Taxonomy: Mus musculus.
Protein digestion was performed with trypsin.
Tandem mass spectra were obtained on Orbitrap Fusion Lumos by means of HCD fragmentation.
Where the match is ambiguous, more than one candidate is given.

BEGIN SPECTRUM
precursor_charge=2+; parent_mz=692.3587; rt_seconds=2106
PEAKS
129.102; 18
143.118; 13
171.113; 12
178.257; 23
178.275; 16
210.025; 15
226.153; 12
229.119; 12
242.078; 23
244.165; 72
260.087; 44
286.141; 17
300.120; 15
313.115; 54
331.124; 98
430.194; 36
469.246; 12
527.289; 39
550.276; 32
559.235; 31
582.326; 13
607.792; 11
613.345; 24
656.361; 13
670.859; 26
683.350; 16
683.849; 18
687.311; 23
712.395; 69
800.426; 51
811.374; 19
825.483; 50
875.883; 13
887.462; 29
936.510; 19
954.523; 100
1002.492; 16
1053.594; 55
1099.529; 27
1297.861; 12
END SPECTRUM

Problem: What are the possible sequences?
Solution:
- [+43.0058]-DTAVELGKGPEPK: high

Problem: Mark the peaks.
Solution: y1-H2O 129.102, internal-AV-CO 143.118, internal-AV 171.113, y2-H2O 226.153, internal-VE 229.119, b2-H2O 242.078, y2 244.165, b2 260.087, b3-H2O 313.115, b3 331.124, b4 430.194, b5 559.235, y12++ 613.345, precursor-H2O++ 683.350, precursor-NH3++ 683.849, y7 712.395, y8 825.483, y9-H2O 936.510, y9 954.523, y10 1053.594

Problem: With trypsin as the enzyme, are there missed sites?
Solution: missed=1; after K8.

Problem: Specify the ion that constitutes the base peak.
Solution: m/z 954.523 = y9; the last 9 residues (ELGKGPEPK), charge 1+.

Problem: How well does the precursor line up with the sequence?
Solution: From the calculated m/z, 692.3594, an error of -0.9 ppm follows.

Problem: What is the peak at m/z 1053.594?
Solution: mz=1053.594; ion=y10; description=the last 10 residues (VELGKGPEPK), charge 1+